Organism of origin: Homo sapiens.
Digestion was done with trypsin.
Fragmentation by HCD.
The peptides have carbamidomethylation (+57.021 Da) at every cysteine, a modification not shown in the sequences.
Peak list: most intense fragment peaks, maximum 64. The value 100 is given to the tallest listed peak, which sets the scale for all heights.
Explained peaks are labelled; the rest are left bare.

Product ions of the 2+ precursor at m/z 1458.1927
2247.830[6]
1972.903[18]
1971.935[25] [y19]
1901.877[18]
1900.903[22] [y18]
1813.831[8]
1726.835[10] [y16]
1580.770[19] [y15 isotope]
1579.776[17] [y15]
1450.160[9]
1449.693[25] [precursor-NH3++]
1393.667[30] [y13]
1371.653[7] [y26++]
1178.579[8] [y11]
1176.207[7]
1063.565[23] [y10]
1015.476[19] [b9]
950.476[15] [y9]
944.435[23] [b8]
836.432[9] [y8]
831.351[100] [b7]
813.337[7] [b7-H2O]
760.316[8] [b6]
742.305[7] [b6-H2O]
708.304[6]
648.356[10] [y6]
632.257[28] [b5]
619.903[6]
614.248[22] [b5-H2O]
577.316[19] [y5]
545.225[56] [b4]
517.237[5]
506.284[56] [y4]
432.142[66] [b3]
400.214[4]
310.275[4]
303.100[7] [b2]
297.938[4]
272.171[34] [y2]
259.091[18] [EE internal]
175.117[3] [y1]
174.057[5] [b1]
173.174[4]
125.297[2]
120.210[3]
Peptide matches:
* [Acetyl]-MEELSQALASSFSVSQDLNSTAAPHPR	secure
Modifications: acetylation on the N-terminus; Formula: C123H195N35O45S; Monoisotopic mass: 2914.3767 Da; Precursor mass error: -2.0 ppm; Explained intensity: 87%; From protein: Snurportin-1 (SNUPN, O95149); Residues: 1-27; Measured neutral mass: 2914.371 Da; Stretches of unproven order: S13-V14, S15-Q16, S20-T21, P24-H25